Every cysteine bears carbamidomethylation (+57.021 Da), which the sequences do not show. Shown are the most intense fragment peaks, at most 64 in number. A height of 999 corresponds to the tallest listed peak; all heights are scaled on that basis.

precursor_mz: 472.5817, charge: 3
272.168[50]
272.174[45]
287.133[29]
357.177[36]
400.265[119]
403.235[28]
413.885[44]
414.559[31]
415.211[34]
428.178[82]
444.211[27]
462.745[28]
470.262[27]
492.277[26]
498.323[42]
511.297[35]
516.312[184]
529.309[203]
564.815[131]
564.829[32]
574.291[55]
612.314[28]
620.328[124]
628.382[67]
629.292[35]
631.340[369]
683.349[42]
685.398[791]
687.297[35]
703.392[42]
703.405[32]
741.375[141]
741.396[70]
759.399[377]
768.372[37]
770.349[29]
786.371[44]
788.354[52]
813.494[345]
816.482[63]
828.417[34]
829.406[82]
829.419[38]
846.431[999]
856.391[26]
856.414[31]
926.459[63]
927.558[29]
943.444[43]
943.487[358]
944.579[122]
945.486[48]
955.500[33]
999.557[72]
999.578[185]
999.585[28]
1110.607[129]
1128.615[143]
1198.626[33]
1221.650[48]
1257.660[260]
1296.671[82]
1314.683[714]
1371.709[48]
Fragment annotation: 272.17 [y2], 400.27 [y3], 444.21 [b8^2], 511.30 [y4-18], 529.31 [y4], 564.82 [y9^2], 612.31 [b11-18^2], 620.33 [y10-18^2], 628.38 [y5], 685.40 [y6], 770.35 [b7-18], 788.35 [b7], 813.49 [y7], 999.58 [y8], 1110.61 [y9-18], 1128.62 [y9], 1257.66 [y10], 1296.67 [y11-18], 1314.68 [y11]
Candidate: TGEEWKGVEKPR
Confidence in the match: high
Modified residues: none
Cleavages seen: 10 of 11
Protein: Uncharacterized protein (D1632_15290, A0A3M7L829)
Precursor neutral mass: 1414.723 Da

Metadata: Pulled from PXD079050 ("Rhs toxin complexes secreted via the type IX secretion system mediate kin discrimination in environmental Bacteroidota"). Taxon: Chryseobacterium nematophagum. Sample details: material: culture supernatant (secreted proteins); time: overnight culture; extract: TCA precipitation. Cleavage enzyme: trypsin. Acquired on timsTOF HT.